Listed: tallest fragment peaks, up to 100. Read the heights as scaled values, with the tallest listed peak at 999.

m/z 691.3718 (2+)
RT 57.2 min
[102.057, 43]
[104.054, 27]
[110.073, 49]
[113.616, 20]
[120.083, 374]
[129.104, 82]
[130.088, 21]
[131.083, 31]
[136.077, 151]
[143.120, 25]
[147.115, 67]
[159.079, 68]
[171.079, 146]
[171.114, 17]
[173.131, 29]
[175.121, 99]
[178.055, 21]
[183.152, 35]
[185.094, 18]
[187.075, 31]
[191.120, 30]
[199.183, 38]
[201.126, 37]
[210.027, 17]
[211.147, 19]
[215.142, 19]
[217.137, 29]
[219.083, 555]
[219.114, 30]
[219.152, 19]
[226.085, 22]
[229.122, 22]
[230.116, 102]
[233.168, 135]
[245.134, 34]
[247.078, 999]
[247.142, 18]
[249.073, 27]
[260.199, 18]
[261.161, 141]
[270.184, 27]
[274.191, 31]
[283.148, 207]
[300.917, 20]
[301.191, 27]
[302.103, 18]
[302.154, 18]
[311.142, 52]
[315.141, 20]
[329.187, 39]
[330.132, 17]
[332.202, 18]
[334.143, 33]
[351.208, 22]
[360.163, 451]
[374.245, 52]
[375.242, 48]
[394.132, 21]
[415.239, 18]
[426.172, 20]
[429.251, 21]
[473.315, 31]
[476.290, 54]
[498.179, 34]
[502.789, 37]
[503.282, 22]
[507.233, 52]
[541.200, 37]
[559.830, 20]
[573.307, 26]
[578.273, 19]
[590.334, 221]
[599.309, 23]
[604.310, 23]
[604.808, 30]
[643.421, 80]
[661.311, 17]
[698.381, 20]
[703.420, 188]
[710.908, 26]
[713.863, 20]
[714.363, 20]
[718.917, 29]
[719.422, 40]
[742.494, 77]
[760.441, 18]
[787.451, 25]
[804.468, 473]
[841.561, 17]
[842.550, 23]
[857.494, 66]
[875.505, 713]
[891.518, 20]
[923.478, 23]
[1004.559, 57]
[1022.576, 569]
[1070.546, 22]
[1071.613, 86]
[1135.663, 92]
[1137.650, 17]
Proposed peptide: DMLFATLNTTVR (confidence 0.99)
Modifications: none; Molecular formula: C60H100N16O19S; Theoretical neutral mass: 1380.7071 Da; Precursor mass error: +15.8 ppm; Intensity explained: 70%; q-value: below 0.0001; Measured neutral mass: 1380.729 Da; Residues the ladder does not order: D1-M2
Annotated peaks: {"175.121": "y1", "274.191": "y2", "375.242": "y3", "476.290": "y4", "590.334": "y5", "703.420": "y6", "804.468": "y7", "875.505": "y8", "1022.576": "y9", "1135.663": "y10", "247.078": "b2", "360.163": "b3", "507.233": "b4", "578.273": "b5", "573.307": "y5-NH3", "857.494": "y8-H2O", "429.251": "y8-H2O++", "1004.559": "y9-H2O", "502.789": "y9-H2O++", "503.282": "y9-NH3++", "661.311": "b6-H2O", "219.083": "a2", "173.131": "internal-TV-CO", "191.120": "internal-FA-CO", "201.126": "internal-TV", "215.142": "internal-TL", "219.114": "internal-FA", "233.168": "internal-LF-CO", "245.134": "internal-ML", "261.161": "internal-LF", "329.187": "internal-TLN", "332.202": "internal-LFA", "104.054": "immonium M", "120.083": "immonium F"}

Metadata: Sample conditions: material: bacterial cells; medium: meat simulation medium; time: exponential growth phase. The proteins underwent trypsin digestion. Spectra from Q Exactive HF-X, fragmentation method HCD.